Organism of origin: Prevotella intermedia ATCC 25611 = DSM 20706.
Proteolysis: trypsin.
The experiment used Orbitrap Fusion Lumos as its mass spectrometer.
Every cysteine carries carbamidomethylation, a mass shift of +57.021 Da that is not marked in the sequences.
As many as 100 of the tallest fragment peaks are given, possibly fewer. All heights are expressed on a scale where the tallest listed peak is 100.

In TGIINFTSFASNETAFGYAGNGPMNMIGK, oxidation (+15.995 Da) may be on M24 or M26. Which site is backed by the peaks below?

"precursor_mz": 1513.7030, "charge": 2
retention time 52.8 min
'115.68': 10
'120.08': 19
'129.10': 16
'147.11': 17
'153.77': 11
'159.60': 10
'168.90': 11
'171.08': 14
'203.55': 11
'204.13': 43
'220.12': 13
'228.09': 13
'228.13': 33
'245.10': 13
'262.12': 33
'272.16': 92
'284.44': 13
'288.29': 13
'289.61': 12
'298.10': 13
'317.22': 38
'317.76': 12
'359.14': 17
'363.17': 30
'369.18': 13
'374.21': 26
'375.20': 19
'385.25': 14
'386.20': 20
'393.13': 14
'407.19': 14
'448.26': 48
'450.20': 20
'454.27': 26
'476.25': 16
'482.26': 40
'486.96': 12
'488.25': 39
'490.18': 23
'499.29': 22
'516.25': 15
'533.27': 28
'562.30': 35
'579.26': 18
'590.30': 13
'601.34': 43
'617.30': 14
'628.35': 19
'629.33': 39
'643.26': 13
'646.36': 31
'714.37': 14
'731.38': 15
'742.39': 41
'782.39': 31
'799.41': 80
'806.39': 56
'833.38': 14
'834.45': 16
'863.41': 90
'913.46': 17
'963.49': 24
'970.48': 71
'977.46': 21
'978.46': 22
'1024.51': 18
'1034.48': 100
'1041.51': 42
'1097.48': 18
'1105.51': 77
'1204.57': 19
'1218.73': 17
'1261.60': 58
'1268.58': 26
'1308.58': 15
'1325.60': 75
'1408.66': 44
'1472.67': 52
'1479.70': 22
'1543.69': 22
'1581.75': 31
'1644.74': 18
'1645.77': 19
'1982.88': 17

M24 is the modified position, so the peptide reads TGIINFTSFASNETAFGYAGNGPM(+15.99)NMIGK. For y4 at 448.26 and y5 at 562.30, M24 gives a match and placement on M26 gives none.

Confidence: 0.99
Fragment ions:
- 120.08: immonium F
- 129.10: y1-H2O
- 147.11: y1
- 204.13: y2
- 228.13: int. IN
- 245.10: int. PM(+15.99)
- 262.12: int. NF
- 272.16: b3
- 317.22: y3
- 359.14: int. PM(+15.99)N
- 363.17: int. NFT
- 375.20: int. INF
- 385.25: b4
- 393.13: int. M(+15.99)NM
- 407.19: int. TSFA
- 448.26: y4
- 450.20: int. NFTS
- 476.25: int. INFT
- 482.26: b5-NH3
- 490.18: int. PM(+15.99)NM
- 499.29: b5
- 562.30: y5
- 628.35: b6-H2O
- 629.33: b6-NH3
- 646.36: b6
- 742.39: y7-CH4SO
- 799.41: y8-CH4SO
- 806.39: y7
- 863.41: y8
- 913.46: y9-CH4SO
- 963.49: b9-H2O
- 970.48: y10-CH4SO
- 977.46: y9
- 978.46: y9 M+1
- 1034.48: y10
- 1041.51: y11-CH4SO
- 1105.51: y11
- 1204.57: y12-CH4SO
- 1261.60: y13-CH4SO
- 1268.58: y12
- 1308.58: y13-NH3
- 1325.60: y13
- 1408.66: y14-CH4SO
- 1472.67: y14
- 1479.70: y15-CH4SO
- 1543.69: y15
- 1644.74: y16